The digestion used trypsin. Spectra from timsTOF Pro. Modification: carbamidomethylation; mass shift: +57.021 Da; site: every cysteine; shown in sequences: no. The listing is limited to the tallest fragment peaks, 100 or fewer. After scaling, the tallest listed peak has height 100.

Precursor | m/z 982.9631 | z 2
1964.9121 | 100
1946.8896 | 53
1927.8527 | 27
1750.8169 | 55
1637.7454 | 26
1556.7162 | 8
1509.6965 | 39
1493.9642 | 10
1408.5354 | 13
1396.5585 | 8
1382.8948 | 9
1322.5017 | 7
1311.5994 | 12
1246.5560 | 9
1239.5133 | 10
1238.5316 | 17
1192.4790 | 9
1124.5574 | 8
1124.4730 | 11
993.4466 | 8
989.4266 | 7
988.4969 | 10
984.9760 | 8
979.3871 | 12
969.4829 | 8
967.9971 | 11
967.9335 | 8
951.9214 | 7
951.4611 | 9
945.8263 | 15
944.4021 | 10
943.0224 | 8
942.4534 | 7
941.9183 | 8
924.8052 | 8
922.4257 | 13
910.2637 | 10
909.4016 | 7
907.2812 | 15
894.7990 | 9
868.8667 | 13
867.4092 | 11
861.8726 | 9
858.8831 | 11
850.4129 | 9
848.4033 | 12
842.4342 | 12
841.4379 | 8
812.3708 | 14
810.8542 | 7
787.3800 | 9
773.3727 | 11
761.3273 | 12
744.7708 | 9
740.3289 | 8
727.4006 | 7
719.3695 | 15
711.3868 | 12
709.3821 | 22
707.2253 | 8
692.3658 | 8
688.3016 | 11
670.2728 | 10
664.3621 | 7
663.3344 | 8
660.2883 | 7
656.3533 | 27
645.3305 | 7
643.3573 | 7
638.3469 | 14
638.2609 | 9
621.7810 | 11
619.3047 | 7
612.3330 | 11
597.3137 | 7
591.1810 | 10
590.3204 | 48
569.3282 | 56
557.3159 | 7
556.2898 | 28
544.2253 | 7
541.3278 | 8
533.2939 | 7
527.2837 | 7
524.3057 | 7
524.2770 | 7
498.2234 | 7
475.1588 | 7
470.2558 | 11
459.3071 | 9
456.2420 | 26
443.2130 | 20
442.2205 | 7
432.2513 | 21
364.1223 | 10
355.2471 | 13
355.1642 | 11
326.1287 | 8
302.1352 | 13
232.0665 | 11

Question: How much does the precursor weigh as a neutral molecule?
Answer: The calculation (m/z − 1.00728) × 2 returns 1963.912 Da.

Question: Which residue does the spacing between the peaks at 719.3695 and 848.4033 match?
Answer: The gap amounts to 129.0338; the matching residue is glutamate (E) at residue mass 129.0426.

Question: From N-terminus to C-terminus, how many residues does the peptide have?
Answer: 18 residues long.

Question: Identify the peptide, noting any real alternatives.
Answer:
#1 DVLQLSANM[Oxidation]EEEGTGISR, probability 99%

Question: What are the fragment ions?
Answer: 432.2513 [y4] | 456.2420 [b4] | 533.2939 [y5] | 541.3278 [a5] | 569.3282 [b5] | 590.3204 [y6] | 638.3469 [b6-H2O] | 656.3533 [b6] | 709.3821 [b7-H2O] | 719.3695 [y7] | 727.4006 [b7] | 810.8542 [y15-NH3 2+] | 841.4379 [b8] | 848.4033 [y8] | 867.4092 [y16-NH3 2+] | 1124.4730 [y10] | 1238.5316 [y11] | 1246.5560 [b11] | 1311.5994 [b12-CH4SO] | 1509.6965 [y14] | 1637.7454 [y15] | 1750.8169 [y16] | 1964.9121 [precursor]

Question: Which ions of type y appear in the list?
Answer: y4, y5, y6, y7, y8, y10, y11, y14, y15 and y16.